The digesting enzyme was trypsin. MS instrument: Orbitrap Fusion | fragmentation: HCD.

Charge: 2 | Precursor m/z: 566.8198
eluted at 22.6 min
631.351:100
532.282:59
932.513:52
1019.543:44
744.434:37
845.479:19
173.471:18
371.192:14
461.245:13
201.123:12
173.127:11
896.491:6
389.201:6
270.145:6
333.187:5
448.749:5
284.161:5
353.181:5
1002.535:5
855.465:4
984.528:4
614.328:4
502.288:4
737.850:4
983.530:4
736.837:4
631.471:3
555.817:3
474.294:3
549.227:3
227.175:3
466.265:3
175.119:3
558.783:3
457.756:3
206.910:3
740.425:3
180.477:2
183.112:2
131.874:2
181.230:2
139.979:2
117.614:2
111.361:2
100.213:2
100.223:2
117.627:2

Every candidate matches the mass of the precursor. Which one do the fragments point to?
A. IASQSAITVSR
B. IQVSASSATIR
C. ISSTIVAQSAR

The answer is C.

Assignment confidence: firm, 99%
Ions assigned: a2 = 173.127 | y1 = 175.119 | b2-H2O = 183.112 | b2 = 201.123 | b3-H2O = 270.145 | y3 = 333.187 | b4-H2O = 371.192 | b4 = 389.201 | y9-H2O++ = 457.756 | y4 = 461.245 | a5 = 474.294 | b5 = 502.288 | y5 = 532.282 | y6-NH3 = 614.328 | y6 = 631.351 | y7 = 744.434 | y8 = 845.479 | y9 = 932.513 | y10 = 1019.543